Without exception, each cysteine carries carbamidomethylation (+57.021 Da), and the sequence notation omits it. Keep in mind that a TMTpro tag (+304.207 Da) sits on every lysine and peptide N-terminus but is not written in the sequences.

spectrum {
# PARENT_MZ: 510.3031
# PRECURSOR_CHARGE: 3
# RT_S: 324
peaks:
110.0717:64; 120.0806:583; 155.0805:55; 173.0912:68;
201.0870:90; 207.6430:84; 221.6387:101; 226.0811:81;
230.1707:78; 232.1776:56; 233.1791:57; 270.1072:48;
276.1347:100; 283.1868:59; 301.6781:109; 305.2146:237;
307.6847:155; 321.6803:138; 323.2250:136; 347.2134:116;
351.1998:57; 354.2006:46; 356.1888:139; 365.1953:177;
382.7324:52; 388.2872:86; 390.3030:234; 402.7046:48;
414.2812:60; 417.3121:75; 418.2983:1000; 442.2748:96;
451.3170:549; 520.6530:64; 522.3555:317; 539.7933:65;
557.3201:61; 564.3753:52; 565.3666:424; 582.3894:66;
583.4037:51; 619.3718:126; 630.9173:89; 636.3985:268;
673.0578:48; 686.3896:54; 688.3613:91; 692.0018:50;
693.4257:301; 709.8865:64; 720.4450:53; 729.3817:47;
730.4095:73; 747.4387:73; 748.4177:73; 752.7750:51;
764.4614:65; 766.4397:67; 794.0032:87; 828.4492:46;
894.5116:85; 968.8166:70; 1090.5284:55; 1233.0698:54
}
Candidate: IFQAENAK (0.99)
PTMs: only the fixed ones | Chemical formula: C57[13C]14H115N13[15N]4O19 | Calculated mass: 1527.8906 Da | Error: -2.1 ppm | Explained intensity: 56% | Cleavages seen: 7 of 7 | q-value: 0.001 | Protein: Exocyst complex component 8 (EXOC8, Q8IYI6) | Residues: 261-268 | Neutral mass: 1527.887 Da
Ions assigned: [(418.2983, "b1"), (120.0806, "immonium F"), (451.3170, "y1"), (565.3666, "b2"), (522.3555, "y2"), (693.4257, "b3"), (636.3985, "y3"), (305.2146, "intact tag"), (390.3030, "a1"), (619.3718, "y3-NH3"), (276.1347, "FQ internal"), (201.0870, "AE internal"), (748.4177, "y4-NH3"), (747.4387, "b4-NH3"), (173.0912, "AE-CO internal"), (764.4614, "b4")]

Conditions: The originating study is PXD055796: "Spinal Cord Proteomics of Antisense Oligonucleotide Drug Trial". The sample material stems from Homo sapiens. Recorded for this sample: run type: fraction series; material: spinal cord tissue; extract: high-pH reversed-phase peptide fraction; fraction: 06. Digestion of the proteins employed trypsin. MS/MS on Orbitrap Astral, fragmentation by HCD.